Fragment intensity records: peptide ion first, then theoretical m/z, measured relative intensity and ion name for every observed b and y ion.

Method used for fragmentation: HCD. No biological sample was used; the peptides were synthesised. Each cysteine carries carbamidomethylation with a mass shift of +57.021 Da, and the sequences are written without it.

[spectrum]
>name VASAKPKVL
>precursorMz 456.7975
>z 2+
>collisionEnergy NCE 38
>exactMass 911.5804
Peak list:
456.318 (100) [y4]
171.113 (44) [b2]
742.482 (23) [y7]
359.265 (19) [y3]
584.413 (18) [y5]
813.519 (18) [y8]
231.170 (16) [y2]
371.745 (14) [y7^2]
132.102 (14) [y1]
682.425 (12) [b7]
407.263 (10) [y8^2]
655.450 (10) [y6]
258.145 (8) [b3]
341.716 (4) [b7^2]
328.229 (3) [y6^2]

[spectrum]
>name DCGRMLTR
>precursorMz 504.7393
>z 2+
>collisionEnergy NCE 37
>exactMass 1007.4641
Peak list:
447.226 (100) [y7^2]
175.119 (31) [y1]
520.291 (16) [y4]
389.251 (9) [y3]
276.167 (8) [y2]
733.312 (7) [b6]
276.065 (6) [b2]
834.360 (5) [b7]
367.211 (5) [y6^2]
489.187 (5) [b4]
620.228 (4) [b5]
338.700 (1) [y5^2]
333.086 (1) [b3]
367.160 (1) [b6^2]
310.618 (1) [b5^2]

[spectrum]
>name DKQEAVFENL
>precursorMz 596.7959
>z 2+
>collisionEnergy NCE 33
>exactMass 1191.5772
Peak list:
246.145 (100) [y2]
671.336 (78) [b6]
132.102 (42) [y1]
572.267 (36) [b5]
501.230 (24) [b4]
818.404 (23) [b7]
244.129 (22) [b2]
372.188 (22) [b3]
522.256 (13) [y4]
947.447 (13) [b8]
375.187 (10) [y3]
1061.490 (5) [b9]
336.172 (3) [b6^2]
474.227 (3) [b8^2]
409.706 (3) [b7^2]
286.637 (2) [b5^2]
539.282 (2) [y9^2]
621.324 (1) [y5]
531.249 (1) [b9^2]
692.361 (1) [y6]

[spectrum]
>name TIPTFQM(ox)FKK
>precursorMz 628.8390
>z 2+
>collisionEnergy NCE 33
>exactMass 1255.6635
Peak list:
521.773 (100) [y8^2]
1042.539 (33) [y8]
844.439 (13) [y6]
215.139 (11) [b2]
945.486 (11) [y7]
147.113 (7) [y1]
473.247 (5) [y7^2]
697.370 (4) [y5]
569.312 (3) [y4]
275.208 (2) [y2]
422.276 (2) [y3]
422.723 (2) [y6^2]
578.315 (1) [y9^2]

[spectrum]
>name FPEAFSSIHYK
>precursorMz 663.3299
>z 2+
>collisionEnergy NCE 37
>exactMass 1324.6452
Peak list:
447.235 (100) [y3]
952.489 (64) [y8]
310.176 (55) [y2]
734.383 (43) [y6]
245.128 (42) [b2]
1081.531 (41) [y9]
881.452 (39) [y7]
374.171 (26) [b3]
147.113 (24) [y1]
445.208 (22) [b4]
647.351 (17) [y5]
589.796 (15) [y10^2]
560.319 (12) [y4]
1178.584 (7) [y10]
592.277 (2) [b5]
766.341 (2) [b7]
508.745 (2) [b9^2]
441.229 (1) [y7^2]
1016.484 (1) [b9]
679.309 (1) [b6]

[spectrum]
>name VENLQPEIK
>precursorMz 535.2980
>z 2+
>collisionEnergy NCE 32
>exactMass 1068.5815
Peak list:
486.292 (100) [y4]
841.478 (46) [y7]
229.118 (45) [b2]
343.161 (23) [b3]
260.197 (19) [y2]
970.520 (15) [y8]
727.435 (11) [y6]
614.351 (9) [y5]
147.113 (7) [y1]
456.245 (6) [b4]
389.239 (2) [y3]
584.304 (2) [b5]
364.221 (1) [y6^2]
485.764 (1) [y8^2]
421.243 (1) [y7^2]
810.399 (1) [b7]
681.357 (1) [b6]

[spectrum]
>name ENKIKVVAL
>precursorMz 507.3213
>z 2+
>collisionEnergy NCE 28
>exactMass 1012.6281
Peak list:
441.774 (100) [b8^2]
132.102 (56) [y1]
203.139 (51) [y2]
811.504 (34) [b7]
882.541 (21) [b8]
642.455 (18) [y6]
529.371 (18) [y5]
770.550 (15) [y7]
442.800 (14) [y8^2]
485.272 (11) [b4]
712.435 (10) [b6]
385.779 (10) [y7^2]
406.255 (9) [b7^2]
302.207 (6) [y3]
244.093 (5) [b2]
372.188 (4) [b3]
613.367 (4) [b5]

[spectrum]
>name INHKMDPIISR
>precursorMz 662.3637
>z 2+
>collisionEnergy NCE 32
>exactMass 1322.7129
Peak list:
585.372 (100) [y5]
831.439 (46) [y7]
548.800 (40) [y9^2]
959.534 (33) [y8]
365.193 (21) [b3]
605.822 (14) [y10^2]
700.399 (14) [y6]
739.356 (11) [b6]
175.119 (10) [y1]
1096.593 (7) [y9]
493.288 (6) [b4]
480.271 (5) [y8^2]
262.151 (5) [y2]
624.329 (4) [b5]
375.235 (3) [y3]
228.134 (2) [b2]
949.492 (1) [b8]
1062.576 (1) [b9]
1210.636 (1) [y10]
418.708 (1) [b7^2]

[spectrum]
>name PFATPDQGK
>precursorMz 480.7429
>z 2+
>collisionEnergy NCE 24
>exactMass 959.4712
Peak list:
716.357 (100) [y7]
544.273 (54) [y5]
245.128 (52) [b2]
863.426 (38) [y8]
645.320 (26) [y6]
316.166 (22) [b3]
417.213 (20) [b4]
147.113 (19) [y1]
332.193 (14) [y3]
629.293 (10) [b6]
204.134 (4) [y2]
447.220 (4) [y4]
323.164 (3) [y6^2]
432.217 (3) [y8^2]

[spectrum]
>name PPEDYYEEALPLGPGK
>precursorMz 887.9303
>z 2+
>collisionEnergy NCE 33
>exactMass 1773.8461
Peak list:
568.345 (100) [y6]
358.208 (85) [y4]
301.187 (59) [y3]
1207.515 (29) [b10]
439.182 (29) [b4]
1094.431 (27) [b9]
147.113 (21) [y1]
324.155 (15) [b3]
1023.394 (14) [b8]
894.352 (14) [b7]
602.246 (12) [b5]
839.404 (12) [y15^2]
1173.615 (10) [y11]
765.309 (10) [b6]
471.293 (10) [y5]
1010.552 (10) [y10]
204.134 (9) [y2]
681.429 (8) [y7]
195.113 (7) [b2]
881.509 (6) [y9]
1451.705 (5) [y13]
726.356 (4) [y13^2]

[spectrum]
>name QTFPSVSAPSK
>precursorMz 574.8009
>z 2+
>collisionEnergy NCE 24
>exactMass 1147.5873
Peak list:
772.420 (100) [y8]
386.714 (80) [y8^2]
919.488 (67) [y9]
489.267 (30) [y5]
230.114 (27) [b2]
460.248 (23) [y9^2]
331.198 (22) [y3]
675.367 (18) [y7]
377.182 (11) [b3]
402.235 (7) [y4]
588.335 (6) [y6]
147.113 (5) [y1]
1020.536 (5) [y10]

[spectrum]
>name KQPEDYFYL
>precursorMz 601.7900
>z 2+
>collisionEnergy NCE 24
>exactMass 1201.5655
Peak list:
908.415 (100) [b7]
295.165 (44) [y2]
1071.478 (33) [b8]
761.346 (23) [b6]
132.102 (18) [y1]
946.419 (8) [y7]
536.243 (6) [b8^2]
454.711 (5) [b7^2]
598.283 (4) [b5]
257.161 (3) [b2]
483.256 (2) [b4]
442.234 (1) [y3]
381.177 (1) [b6^2]